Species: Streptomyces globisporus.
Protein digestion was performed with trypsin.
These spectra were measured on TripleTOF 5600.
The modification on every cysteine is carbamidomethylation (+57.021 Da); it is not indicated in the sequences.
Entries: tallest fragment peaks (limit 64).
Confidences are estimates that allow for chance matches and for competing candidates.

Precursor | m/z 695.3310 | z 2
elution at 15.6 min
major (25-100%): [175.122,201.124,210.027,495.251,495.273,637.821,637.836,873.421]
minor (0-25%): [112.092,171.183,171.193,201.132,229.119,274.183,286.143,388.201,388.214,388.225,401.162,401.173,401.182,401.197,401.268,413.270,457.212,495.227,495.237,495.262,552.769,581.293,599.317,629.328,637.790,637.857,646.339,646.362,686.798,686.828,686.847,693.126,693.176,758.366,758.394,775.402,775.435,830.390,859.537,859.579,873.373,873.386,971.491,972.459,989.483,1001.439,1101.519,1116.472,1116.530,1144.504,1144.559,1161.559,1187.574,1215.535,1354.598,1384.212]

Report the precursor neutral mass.
1388.647 Da [(m/z − 1.00728) × 2].

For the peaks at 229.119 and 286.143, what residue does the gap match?
It works out to 57.024, which fits glycine (G) (residue mass 57.021).

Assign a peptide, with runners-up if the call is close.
{"DLGDVDESERVR": 0.99}

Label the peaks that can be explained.
175.12 y1, 201.12 a2, 229.12 b2, 274.18 y2, 286.14 b3, 388.20 y6^2+, 401.16 b4, 413.27 y3-NH3, 495.25 y8^2+, 552.77 y9^2+, 629.33 y5-NH3, 637.82 y11^2+, 646.36 y5, 686.83 parent-NH3^2+, 758.37 y6-NH3, 775.40 y6, 873.42 y7-NH3, 971.49 y8-H2O, 972.46 y8-NH3, 989.48 y8, 1116.47 b10, 1144.50 y10-NH3, 1161.56 y10, 1215.54 b11

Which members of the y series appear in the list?
y1, y2, y5, y6, y8, y9, y10 and y11.

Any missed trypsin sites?
Yes, 1: after R10.

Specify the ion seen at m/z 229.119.
The peak at m/z 229.119 is b2: the first 2 residues (DL), charge 1+.

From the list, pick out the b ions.
b2, b3, b4, b10 and b11.